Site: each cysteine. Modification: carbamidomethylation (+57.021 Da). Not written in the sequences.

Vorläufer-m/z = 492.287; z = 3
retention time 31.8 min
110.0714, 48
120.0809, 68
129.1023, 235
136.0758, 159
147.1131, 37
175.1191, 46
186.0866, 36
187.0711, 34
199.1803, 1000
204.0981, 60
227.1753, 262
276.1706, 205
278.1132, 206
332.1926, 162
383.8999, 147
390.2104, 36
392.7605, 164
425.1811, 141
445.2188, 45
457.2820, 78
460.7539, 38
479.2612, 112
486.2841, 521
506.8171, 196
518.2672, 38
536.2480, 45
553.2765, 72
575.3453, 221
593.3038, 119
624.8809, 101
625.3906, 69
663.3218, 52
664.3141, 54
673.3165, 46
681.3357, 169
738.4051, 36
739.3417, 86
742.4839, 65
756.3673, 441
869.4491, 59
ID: EPVHVEVRLLQR
Probability: 0.99
Monoisotopic mass: 1473.8416 Da
Bond coverage: 6 of 11
Matched peaks:
110.0714: imm. H
175.1191: y1
383.8999: y9+++
392.7605: y6++
445.2188: b4-H2O
457.2820: y7++
486.2841: parent-H2O+++
506.8171: y8++
575.3453: y9++
624.8809: y10++

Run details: Experimental condition: run type: standard. The fragments were produced by HCD. Material: synthetic peptides.